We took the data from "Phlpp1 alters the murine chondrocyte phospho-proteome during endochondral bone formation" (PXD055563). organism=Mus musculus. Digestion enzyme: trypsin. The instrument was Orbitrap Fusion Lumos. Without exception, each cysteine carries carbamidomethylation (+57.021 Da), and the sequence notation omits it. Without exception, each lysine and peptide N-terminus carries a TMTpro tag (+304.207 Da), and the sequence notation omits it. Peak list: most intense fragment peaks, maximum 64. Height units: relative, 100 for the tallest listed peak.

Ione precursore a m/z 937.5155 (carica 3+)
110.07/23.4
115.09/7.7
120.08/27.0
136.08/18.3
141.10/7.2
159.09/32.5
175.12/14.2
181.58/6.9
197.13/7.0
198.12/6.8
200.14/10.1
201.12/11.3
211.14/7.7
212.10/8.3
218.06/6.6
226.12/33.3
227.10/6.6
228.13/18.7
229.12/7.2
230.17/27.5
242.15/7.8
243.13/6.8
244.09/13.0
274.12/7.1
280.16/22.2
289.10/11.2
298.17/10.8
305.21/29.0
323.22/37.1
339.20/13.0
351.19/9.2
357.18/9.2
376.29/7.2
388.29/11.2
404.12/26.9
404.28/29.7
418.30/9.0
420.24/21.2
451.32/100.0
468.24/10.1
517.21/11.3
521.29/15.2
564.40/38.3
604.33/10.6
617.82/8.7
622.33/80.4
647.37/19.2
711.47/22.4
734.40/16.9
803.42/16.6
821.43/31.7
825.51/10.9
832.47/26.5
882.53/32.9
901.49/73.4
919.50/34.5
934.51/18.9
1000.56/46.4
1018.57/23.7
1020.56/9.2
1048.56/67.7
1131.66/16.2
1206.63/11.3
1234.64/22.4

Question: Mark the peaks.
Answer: 451.32 (y_1 +K) | 564.40 (y_2 +I) | 711.47 (y_3 +F) | 825.51 (y_4 +N) | 882.53 (y_5 +G) | 404.28 (b_1 +V) | 647.37 (b_3 +NE) | 734.40 (b_4 +S) | 821.43 (b_5 +S) | 934.51 (b_6 +L) | 1048.56 (b_7 +N) | 1234.64 (b_8 +W) | 803.42 (b_5-H2O) | 376.29 (a_1) | 1020.56 (a_7) | 1206.63 (a_8) | 339.20 (int PQL) | 357.18 (int LEN) | 468.24 (int PQLE) | 120.08 (imm F) | 159.09 (imm W) | 305.21 (whole tag)

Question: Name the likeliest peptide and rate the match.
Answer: VNESSLNWPQLENIGNFIK (prob. 0.99)

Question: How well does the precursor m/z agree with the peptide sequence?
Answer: Theoretical m/z = 937.5159, thus error = -0.5 ppm.

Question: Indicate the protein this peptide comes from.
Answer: Calponin-3 (Cnn3, Q9DAW9), residues 73 to 91.

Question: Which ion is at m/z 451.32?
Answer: Ion: y_1. m/z: 451.32. Corresponds to the last residue (K), charge 1+.

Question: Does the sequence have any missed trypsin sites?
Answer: Count: 0.